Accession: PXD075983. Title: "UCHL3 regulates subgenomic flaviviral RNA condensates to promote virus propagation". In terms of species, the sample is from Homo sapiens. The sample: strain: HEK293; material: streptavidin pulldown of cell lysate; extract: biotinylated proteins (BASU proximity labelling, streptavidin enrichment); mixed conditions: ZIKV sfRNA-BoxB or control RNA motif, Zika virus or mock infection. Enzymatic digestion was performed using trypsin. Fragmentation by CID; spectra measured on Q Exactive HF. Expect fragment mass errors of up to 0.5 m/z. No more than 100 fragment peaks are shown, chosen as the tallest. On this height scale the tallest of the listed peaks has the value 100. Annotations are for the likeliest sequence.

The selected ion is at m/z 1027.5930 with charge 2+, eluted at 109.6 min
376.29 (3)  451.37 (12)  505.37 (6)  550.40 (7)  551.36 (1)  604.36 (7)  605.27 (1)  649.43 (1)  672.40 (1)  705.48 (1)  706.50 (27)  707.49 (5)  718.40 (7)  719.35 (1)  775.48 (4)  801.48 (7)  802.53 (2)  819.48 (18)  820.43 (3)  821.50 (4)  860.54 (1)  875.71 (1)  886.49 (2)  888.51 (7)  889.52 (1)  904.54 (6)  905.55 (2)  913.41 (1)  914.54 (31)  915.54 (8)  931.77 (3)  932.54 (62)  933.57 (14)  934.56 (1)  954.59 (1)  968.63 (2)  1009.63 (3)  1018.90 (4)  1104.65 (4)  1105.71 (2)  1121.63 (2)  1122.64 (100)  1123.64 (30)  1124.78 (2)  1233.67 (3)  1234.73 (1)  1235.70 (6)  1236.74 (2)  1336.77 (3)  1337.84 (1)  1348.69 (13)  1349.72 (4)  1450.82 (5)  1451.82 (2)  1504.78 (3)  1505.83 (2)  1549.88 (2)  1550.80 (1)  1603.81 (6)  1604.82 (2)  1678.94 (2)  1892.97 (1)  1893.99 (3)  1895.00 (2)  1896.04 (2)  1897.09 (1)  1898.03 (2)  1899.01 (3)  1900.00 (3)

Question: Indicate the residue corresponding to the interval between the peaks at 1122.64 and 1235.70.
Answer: The interval measures 113.06 and matches leucine or isoleucine (L/I), residue mass 113.08.

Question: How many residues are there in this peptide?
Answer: Peptide length = 14 residues.

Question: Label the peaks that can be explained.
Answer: y8+ 1122.64 | b6+ 932.54 | b6-H2O+ 914.54 | y8+ isotope 1123.64 | y4+ 706.50 | b5+ 819.48 | b6+ isotope 933.57 | b10+ 1348.69 | y1+ 451.37 | b3+ 604.36 | b5-H2O+ 801.48 | b4+ 718.40 | y2+ 550.40 | b13+ 1603.81 | a6+ 904.54 | b2+ 505.37 | y9+ 1235.70 | y11+ 1450.82 | y4+ isotope 707.49 | y5+ 821.50 | b10+ isotope 1349.72 | y8-H2O+ 1104.65 | y12++ 775.48 | b5+ isotope 820.43 | y10+ 1336.77 | b12+ 1504.78 | b1+ 376.29 | b9+ 1233.67 | b13+ isotope 1604.82 | y6+ 968.63 | y9+ isotope 1236.74 | y11+ isotope 1451.82 | b12+ isotope 1505.83 | y10+ isotope 1337.84 | b3+ isotope 605.27 | b9+ isotope 1234.73 | b4+ isotope 719.35 | y3+ 649.43 | y2+ isotope 551.36

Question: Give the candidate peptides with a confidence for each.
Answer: [TMTpro]-AEVNTIPGFDGVVK[TMTpro] (secure)